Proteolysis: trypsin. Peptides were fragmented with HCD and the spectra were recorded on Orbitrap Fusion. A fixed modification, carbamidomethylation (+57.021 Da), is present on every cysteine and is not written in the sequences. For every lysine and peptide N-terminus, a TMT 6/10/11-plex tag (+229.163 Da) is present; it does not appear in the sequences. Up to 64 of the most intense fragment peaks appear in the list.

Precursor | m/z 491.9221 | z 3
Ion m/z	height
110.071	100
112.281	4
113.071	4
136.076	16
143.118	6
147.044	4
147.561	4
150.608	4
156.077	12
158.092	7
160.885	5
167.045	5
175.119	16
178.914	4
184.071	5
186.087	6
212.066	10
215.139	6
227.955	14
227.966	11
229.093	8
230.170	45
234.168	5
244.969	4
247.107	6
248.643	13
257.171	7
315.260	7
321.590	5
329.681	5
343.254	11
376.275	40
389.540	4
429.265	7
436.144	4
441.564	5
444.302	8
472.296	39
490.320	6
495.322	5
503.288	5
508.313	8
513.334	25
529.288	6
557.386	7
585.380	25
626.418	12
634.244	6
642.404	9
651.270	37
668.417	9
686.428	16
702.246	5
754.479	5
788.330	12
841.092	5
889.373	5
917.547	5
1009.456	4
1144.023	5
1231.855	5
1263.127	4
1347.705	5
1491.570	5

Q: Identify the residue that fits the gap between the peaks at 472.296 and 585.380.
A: The difference is 113.084, which corresponds to leucine or isoleucine (L/I), residue mass 113.084.

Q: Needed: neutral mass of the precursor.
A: 1472.744 Da, i.e. (m/z − 1.00728) × 3.

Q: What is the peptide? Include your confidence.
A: IEITHCGQMR (prob. 99%)

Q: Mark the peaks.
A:
110.071: immonium H
158.092: y1-NH3
175.119: y1
186.087: int. GQ
215.139: int. IT
230.170: intact tag
315.260: a1
343.254: b1
444.302: a2
472.296: b2
557.386: a3
585.380: b3
634.244: y5-NH3
651.270: y5
668.417: b4-H2O
686.428: b4
788.330: y6
889.373: y7

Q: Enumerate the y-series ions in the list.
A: y1, y5, y6 and y7.